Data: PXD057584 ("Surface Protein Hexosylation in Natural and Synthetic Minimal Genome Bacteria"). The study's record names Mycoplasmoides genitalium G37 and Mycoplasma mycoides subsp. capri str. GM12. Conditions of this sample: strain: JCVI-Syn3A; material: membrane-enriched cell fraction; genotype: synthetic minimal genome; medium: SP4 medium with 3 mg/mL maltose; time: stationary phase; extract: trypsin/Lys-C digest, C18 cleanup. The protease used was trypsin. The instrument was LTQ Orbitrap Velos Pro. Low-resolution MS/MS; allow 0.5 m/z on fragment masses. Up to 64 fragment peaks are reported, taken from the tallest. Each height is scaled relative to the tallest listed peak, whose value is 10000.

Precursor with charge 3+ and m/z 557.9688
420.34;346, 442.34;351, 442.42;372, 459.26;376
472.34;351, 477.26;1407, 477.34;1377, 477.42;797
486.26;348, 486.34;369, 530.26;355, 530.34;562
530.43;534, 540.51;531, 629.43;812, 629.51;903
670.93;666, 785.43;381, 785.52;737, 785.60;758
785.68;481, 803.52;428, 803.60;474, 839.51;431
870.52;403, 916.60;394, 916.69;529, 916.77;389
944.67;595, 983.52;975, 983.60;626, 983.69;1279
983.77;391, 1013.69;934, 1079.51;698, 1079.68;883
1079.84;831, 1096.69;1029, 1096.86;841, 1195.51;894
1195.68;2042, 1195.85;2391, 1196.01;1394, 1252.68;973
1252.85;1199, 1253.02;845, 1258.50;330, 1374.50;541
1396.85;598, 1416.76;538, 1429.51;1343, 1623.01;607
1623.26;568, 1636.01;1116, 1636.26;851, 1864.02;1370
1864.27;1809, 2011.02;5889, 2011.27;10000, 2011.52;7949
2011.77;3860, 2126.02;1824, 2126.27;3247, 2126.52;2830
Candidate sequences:
1) TPSEINEVLLVGGSTR 90%
Theoretical neutral mass: 1670.8839 Da
Mass error: +0.4 ppm
Bond coverage: 7 of 15
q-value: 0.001
Protein match: Chaperone protein DnaK (dnaK, Q6MT06)
Residues: 302-317
Measured neutral mass: 1670.885 Da
Order taken from the database: T1-E4, I5-V8, G13-S14, T15-R16
Peak assignments:
420.34;346 (y4), 442.34;351 (none), 442.42;372 (y9-H2O 2+), 459.26;376 (y5-H2O)
472.34;351 (none), 477.26;1407 (y5), 477.34;1377 (none), 477.42;797 (none)
486.26;348 (none), 486.34;369 (none), 530.26;355 (none), 530.34;562 (none)
530.43;534 (none), 540.51;531 (none), 629.43;812 (none), 629.51;903 (y12 2+)
670.93;666 (none), 785.43;381 (none), 785.52;737 (none), 785.60;758 (y8-NH3)
785.68;481 (none), 803.52;428 (none), 803.60;474 (none), 839.51;431 (none)
870.52;403 (b8), 916.60;394 (none), 916.69;529 (none), 916.77;389 (none)
944.67;595 (none), 983.52;975 (none), 983.60;626 (none), 983.69;1279 (b9)
983.77;391 (none), 1013.69;934 (y10-NH3), 1079.51;698 (none), 1079.68;883 (b10-NH3)
1079.84;831 (none), 1096.69;1029 (b10), 1096.86;841 (none), 1195.51;894 (none)
1195.68;2042 (none), 1195.85;2391 (b11), 1196.01;1394 (none), 1252.68;973 (none)
1252.85;1199 (b12), 1253.02;845 (none), 1258.50;330 (none), 1374.50;541 (none)
1396.85;598 (b14), 1416.76;538 (none), 1429.51;1343 (none), 1623.01;607 (none)
1623.26;568 (none), 1636.01;1116 (none), 1636.26;851 (none), 1864.02;1370 (none)
1864.27;1809 (none), 2011.02;5889 (none), 2011.27;10000 (none), 2011.52;7949 (none)
2011.77;3860 (none), 2126.02;1824 (none), 2126.27;3247 (none), 2126.52;2830 (none)